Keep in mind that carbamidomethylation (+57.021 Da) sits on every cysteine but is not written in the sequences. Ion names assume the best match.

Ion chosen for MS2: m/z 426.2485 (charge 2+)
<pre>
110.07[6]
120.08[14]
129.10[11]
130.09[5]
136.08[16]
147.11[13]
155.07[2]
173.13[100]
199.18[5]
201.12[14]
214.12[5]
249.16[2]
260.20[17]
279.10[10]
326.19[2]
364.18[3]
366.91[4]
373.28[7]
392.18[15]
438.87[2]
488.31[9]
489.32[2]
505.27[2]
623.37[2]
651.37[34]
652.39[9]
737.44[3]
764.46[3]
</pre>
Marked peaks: 129.10: y1-H2O, 130.09: y1-NH3, 136.08: immonium Y, 147.11: y1, 173.13: a2, 201.12: b2, 260.20: y2, 279.10: int YD, 326.19: y5²⁺, 364.18: b3, 373.28: y3, 392.18: int LYD, 488.31: y4, 505.27: int LYDI, 651.37: y5, 764.46: y6
Rank 1: SLYDILK (secure)
Modifications: none
Theoretical neutral mass: 850.4800 Da
Intensity explained: 82%
Backbone bonds with an ion: 6 of 6
Neutral mass: 850.482 Da
Stretches of unproven order: none

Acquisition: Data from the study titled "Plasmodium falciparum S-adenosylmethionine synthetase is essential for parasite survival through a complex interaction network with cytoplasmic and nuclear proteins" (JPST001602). Experimental condition: organism: Plasmodium falciparum; strain: NF54; extract: streptavidin pull-down of biotinylated proteins; method: nanoLC-MS/MS Orbitrap Exploris 480 DDA positive mode. For digestion, trypsin was used. Precursor fragmentation: HCD.